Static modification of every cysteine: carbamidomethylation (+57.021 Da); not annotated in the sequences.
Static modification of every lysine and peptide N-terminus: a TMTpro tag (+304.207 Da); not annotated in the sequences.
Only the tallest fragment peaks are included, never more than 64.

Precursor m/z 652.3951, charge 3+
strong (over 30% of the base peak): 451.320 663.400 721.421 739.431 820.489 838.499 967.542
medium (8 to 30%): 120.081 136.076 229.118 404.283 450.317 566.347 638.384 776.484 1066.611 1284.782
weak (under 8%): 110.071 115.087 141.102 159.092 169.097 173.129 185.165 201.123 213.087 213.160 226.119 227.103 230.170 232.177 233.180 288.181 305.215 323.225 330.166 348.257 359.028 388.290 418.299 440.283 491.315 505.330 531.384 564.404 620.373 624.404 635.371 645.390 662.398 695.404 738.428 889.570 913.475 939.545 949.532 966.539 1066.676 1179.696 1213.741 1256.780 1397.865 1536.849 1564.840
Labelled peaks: 120.081 -> F immonium | 173.129 -> TV-CO internal | 185.165 -> VL-CO internal | 201.123 -> TV internal | 213.087 -> PD internal | 213.160 -> VL internal | 229.118 -> VE internal | 305.215 -> tag ion | 330.166 -> TVE internal | 404.283 -> b1 | 451.320 -> y1 | 491.315 -> b2 | 566.347 -> y2 | 620.373 -> b3-H2O | 638.384 -> b3 | 645.390 -> y3-H2O | 663.400 -> y3 | 721.421 -> b4-H2O | 739.431 -> b4 | 776.484 -> y4 | 820.489 -> b5-H2O | 838.499 -> b5 | 889.570 -> y5 | 939.545 -> a6 | 949.532 -> b6-H2O | 967.542 -> b6 | 1066.611 -> b7 | 1179.696 -> b8
Matches:
1. VSFTVEVLLPDK [0.99]
PTMs: only the fixed ones
Mass error: -0.1 ppm
Intensity explained: 79%
From protein: SEC14-like protein 2 (Sec14l2, Q99MS0)
Location: 377-388
Residues whose order the peaks leave open: none

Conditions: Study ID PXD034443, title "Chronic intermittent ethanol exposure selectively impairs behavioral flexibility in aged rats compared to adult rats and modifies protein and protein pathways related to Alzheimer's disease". Sample origin: Rattus norvegicus. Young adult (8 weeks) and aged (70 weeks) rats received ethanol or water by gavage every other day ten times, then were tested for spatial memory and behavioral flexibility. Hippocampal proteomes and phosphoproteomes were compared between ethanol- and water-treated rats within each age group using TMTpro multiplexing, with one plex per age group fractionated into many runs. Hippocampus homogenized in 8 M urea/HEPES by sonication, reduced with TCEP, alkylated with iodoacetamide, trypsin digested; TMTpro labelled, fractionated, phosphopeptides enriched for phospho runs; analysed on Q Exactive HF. The sample: material: hippocampus; time: young adult (8 weeks old at start); tmt mix: ethanol gavage and water gavage rats; fraction: 11. Cleaved with trypsin. Recorded on Q Exactive HF.